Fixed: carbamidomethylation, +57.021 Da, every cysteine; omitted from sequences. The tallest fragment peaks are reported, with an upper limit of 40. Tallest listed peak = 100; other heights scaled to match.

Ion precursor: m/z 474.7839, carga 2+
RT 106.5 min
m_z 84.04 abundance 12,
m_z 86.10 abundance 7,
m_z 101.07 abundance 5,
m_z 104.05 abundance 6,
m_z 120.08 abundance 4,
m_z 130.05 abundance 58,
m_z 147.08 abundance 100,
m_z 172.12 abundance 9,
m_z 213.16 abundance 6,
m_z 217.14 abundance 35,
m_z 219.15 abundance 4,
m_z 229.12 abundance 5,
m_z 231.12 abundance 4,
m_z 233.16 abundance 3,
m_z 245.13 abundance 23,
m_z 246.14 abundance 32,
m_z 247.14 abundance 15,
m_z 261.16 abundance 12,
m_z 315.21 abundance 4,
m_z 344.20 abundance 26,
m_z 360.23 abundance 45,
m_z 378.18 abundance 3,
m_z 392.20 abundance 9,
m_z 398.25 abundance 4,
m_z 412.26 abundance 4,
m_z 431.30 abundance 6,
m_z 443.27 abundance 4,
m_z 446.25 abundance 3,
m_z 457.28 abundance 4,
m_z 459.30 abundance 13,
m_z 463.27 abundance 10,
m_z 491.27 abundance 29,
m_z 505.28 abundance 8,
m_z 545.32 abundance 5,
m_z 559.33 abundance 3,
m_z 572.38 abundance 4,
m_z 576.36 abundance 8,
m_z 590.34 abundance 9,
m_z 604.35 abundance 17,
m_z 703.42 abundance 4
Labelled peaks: y1 +Q (147.08), y2 +V (246.14), b2 +MI (245.13), b3 +V (344.20), b4 +F (491.27), b5 +L (604.35), b6 +V (703.42), y1-17 (130.05), y2-17 (229.12), a2 (217.14), a4 (463.27), a5 (576.36), int(IV) (213.16), int(VF-28) (219.15), int(FL-28) (233.16), int(VF) (247.14), int(FL) (261.16), int(IVF) (360.23), int(VFLV) (459.30), Q-17 immonium (84.04), L/I immonium (86.10), Q immonium (101.07), M immonium (104.05), F immonium (120.08)
Putative peptide: MIVFLVVQ, 0.99
Modified residues: none
Elemental formula: C46H77N9O10S
Explained intensity: 85%
Organism: Toxoplasma gondii

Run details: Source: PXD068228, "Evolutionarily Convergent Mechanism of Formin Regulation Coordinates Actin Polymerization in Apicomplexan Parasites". The sample analysed here came from Toxoplasma gondii ME49. Sample details: strain: ME49; extract: in-gel tryptic digest. Proteins were subjected to digestion with trypsin. MS instrument: Orbitrap Eclipse.